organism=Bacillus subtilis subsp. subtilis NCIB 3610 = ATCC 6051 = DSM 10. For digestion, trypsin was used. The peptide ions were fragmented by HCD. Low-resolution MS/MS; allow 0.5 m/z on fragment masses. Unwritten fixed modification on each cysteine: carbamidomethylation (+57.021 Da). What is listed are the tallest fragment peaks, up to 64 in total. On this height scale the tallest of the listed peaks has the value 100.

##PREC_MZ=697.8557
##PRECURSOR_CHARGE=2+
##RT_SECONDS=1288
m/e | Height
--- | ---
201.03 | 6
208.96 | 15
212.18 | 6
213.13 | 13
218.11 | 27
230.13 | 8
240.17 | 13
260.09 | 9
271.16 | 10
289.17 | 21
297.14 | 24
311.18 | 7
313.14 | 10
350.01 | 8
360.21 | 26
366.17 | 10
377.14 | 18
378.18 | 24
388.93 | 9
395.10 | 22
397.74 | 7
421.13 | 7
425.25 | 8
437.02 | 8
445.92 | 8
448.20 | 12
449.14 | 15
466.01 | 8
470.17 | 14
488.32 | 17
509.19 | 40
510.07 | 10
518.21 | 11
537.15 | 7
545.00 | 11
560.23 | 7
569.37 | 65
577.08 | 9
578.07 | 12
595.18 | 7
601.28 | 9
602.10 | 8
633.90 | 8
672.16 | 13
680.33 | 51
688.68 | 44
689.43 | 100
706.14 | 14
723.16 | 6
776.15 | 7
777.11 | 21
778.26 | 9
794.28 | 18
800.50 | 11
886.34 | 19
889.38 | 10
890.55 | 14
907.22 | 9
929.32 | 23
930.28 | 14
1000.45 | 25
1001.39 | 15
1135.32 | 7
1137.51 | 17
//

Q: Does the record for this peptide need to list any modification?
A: No, nothing to report.

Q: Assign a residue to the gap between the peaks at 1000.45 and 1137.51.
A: The gap amounts to 137.06; the matching residue is histidine (H) at residue mass 137.06.

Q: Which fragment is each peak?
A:
* 218.11 = y2
* 289.17 = y3
* 360.21 = y4
* 488.32 = y5
* 601.28 = y6
* 800.50 = y8
* 929.32 = y9
* 1000.45 = y10
* 1137.51 = y11
* 569.37 = y11++
* 633.90 = y12++
* 395.10 = b3
* 466.01 = b4
* 595.18 = b5
* 723.16 = b6
* 794.28 = b7
* 397.74 = b7++
* 907.22 = b8
* 518.21 = b9++
* 201.03 = y2-NH3
* 271.16 = y3-H2O
* 470.17 = y5-H2O
* 560.23 = y11-H2O++
* 377.14 = b3-H2O
* 448.20 = b4-H2O
* 449.14 = b4-NH3
* 578.07 = b5-NH3
* 706.14 = b6-NH3
* 776.15 = b7-H2O
* 889.38 = b8-H2O
* 509.19 = b9-H2O++
* 230.13 = a2
* 688.68 = parent-H2O++
* 930.28 = y9 13C
* 1001.39 = y10 13C

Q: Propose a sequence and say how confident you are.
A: QEHAEQAIQAAAK (confidence 99%)

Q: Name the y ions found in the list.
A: y2, y3, y4, y5, y6, y8, y9, y10, y11 and y12.

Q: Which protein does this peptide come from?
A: 1-pyrroline-5-carboxylate dehydrogenase 2 (putC, P94391), residues 72 to 84.

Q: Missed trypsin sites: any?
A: Missed cleavages: none.